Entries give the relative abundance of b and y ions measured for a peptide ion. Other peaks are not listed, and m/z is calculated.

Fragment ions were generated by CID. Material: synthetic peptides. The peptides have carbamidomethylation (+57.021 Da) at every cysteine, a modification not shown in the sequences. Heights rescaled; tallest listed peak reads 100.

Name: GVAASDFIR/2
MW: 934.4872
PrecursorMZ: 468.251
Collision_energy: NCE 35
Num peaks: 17
157.097 21 b2
175.119 8 y1
228.134 26 b3
288.203 5 y2
299.171 24 b4
319.169 1 y5(2+)
354.687 1 y6(2+)
386.203 11 b5
390.206 36 y7(2+)
435.271 7 y3
501.230 4 b6
550.298 20 y4
637.330 73 y5
648.299 3 b7
708.367 46 y6
761.383 17 b8
779.405 100 y7

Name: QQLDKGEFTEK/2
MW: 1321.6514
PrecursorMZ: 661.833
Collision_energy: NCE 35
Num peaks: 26
257.124 1 b2
276.155 1 y2
307.169 1 b5(2+)
327.161 1 y5(2+)
370.208 1 b3
377.203 1 y3
400.201 1 b7(2+)
419.719 1 y7(2+)
477.232 1 y8(2+)
485.235 1 b4
524.259 1 b9(2+)
524.271 1 y4
533.774 1 y9(2+)
597.804 1 y10(2+)
613.330 1 b5
653.314 100 y5
670.352 1 b6
710.336 2 y6
799.394 1 b7
838.430 3 y7
946.463 1 b8
953.457 1 y8
1047.510 1 b9
1066.542 1 y9
1176.553 1 b10
1194.600 1 y10

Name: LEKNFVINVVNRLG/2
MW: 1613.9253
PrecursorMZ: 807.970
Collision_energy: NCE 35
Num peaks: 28
243.134 2 b2
345.224 8 y3
371.229 4 b3
386.227 1 y7(2+)
459.267 25 y4
485.272 17 b4
492.303 1 y9(2+)
529.306 1 b9(2+)
558.336 42 y5
632.340 17 b5
657.404 16 y6
686.907 100 y12(2+)
713.912 25 b12(2+)
731.409 33 b6
751.428 9 y13(2+)
770.454 97 b13(2+)
771.447 79 y7
844.493 24 b7
884.531 82 y8
958.536 6 b8
983.600 52 y9
1057.604 20 b9
1130.668 34 y10
1156.672 12 b10
1244.711 42 y11
1270.715 6 b11
1372.806 4 y12
1426.817 1 b12

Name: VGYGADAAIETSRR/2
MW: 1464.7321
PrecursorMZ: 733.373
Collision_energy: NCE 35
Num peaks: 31
320.160 1 b3
331.220 1 y2
377.182 1 b4
416.735 2 y7(2+)
418.252 4 y3
448.219 1 b5
452.254 100 y8(2+)
509.767 5 y9(2+)
519.300 11 y4
545.286 9 y10(2+)
563.246 6 b6
573.797 6 y11(2+)
634.283 2 b7
646.318 4 b13(2+)
648.342 5 y5
655.328 18 y12(2+)
683.839 7 y13(2+)
705.320 3 b8
761.426 3 y6
818.404 2 b9
832.464 4 y7
903.501 21 y8
947.447 2 b10
1018.528 2 y9
1048.495 1 b11
1089.565 1 y10
1135.527 1 b12
1146.586 1 y11
1291.628 12 b13
1309.650 7 y12
1366.671 1 y13

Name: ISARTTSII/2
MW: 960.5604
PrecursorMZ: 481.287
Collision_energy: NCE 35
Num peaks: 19
201.123 10 b2
245.186 9 y2
265.158 1 b5(2+)
272.160 1 b3
332.218 4 y3
359.198 12 b7(2+)
381.229 1 y7(2+)
415.740 79 b8(2+)
424.745 4 y8(2+)
428.262 5 b4
433.266 1 y4
529.309 3 b5
534.313 2 y5
630.357 17 b6
690.414 3 y6
717.389 61 b7
761.452 18 y7
830.473 100 b8
848.484 9 y8